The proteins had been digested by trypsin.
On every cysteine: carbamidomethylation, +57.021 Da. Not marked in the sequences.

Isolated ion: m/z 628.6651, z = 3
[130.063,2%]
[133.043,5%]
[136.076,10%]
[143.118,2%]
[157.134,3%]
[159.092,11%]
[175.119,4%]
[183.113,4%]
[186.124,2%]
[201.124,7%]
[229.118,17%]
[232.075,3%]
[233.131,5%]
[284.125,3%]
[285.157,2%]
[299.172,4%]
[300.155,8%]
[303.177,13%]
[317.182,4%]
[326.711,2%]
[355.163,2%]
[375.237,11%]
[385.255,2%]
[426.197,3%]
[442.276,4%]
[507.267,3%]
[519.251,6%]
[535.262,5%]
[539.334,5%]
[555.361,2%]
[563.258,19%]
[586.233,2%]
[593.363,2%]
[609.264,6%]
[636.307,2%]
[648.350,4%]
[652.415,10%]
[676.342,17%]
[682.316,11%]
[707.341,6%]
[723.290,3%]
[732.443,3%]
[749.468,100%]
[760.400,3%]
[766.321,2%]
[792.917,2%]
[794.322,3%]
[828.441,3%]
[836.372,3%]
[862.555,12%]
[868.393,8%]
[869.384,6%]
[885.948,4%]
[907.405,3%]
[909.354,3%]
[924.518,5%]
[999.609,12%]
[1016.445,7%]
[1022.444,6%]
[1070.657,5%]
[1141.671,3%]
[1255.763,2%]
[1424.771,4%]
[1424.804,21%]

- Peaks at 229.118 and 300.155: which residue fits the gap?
  The gap comes to 71.037. The residue that fits is alanine (A), residue mass 71.037.

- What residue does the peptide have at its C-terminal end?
  Arginine (R).

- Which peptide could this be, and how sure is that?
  {"LDACPDAAAHIPPGLPLR": "98%"}

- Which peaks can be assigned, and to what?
  - y1 +R, 175.119
- y3 +PL, 385.255
- y5 +GL, 555.361
- y6 +P, 652.415
- y6++, 326.711
- y7 +P, 749.468
- y7++, 375.237
- y8 +I, 862.555
- y9 +H, 999.609
- y10 +A, 1070.657
- y11 +A, 1141.671
- y14 +PDA, 1424.804
- y15++ +C, 792.917
- y16++ +A, 828.441
- y17++ +D, 885.948
- b2 +LD, 229.118
- b3 +A, 300.155
- b10, 1022.444
- y7-NH3, 732.443
- a2, 201.124
- int(AC), 232.075
- int(PDA), 284.125
- int(PDAA), 355.163
- int(PDAAA), 426.197
- int(PDAAAH), 563.258
- immonium C(cam), 133.043

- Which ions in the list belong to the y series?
  y1, y3, y5, y6, y7, y8, y9, y10, y11, y14, y15, y16 and y17.